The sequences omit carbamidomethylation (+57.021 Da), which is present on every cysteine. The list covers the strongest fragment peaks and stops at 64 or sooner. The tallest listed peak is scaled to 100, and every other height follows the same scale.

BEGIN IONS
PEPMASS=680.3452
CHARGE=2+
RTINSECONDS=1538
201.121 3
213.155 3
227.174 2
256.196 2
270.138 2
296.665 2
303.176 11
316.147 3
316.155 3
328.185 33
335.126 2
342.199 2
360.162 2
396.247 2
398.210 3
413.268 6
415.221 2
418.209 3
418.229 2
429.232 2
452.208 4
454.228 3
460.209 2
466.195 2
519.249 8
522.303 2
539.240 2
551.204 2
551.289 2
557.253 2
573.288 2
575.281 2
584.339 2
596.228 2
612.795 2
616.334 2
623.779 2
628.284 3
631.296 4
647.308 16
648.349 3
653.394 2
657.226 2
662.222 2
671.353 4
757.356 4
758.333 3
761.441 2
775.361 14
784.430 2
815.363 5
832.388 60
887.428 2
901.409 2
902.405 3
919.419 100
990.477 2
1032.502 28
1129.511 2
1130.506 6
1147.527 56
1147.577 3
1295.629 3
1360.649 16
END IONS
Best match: VIDLSGQQTDQR, 99%
Formula: C55H94N18O22
Intensity explained: 75%
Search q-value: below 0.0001
Neutral mass: 1358.676 Da
Matched peaks: 919.42 (y8) | 832.39 (y7) | 1147.53 (y10) | 328.19 (b3) | 1032.50 (y9) | 647.31 (y5) | 775.36 (y6) | 303.18 (y2) | 519.25 (y4) | 1130.51 (y10-NH3) | 815.36 (y7-NH3) | 757.36 (y6-H2O) | 316.15 (internal-DLS) | 758.33 (y6-NH3) | 201.12 (internal-LS) | 342.20 (internal-IDL) | 1129.51 (y10-H2O) | 901.41 (y8-H2O) | 429.23 (internal-IDLS) | 460.21 (y8^2+)

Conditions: The protein sample was treated with trypsin for digestion. Instrument: timsTOF Pro.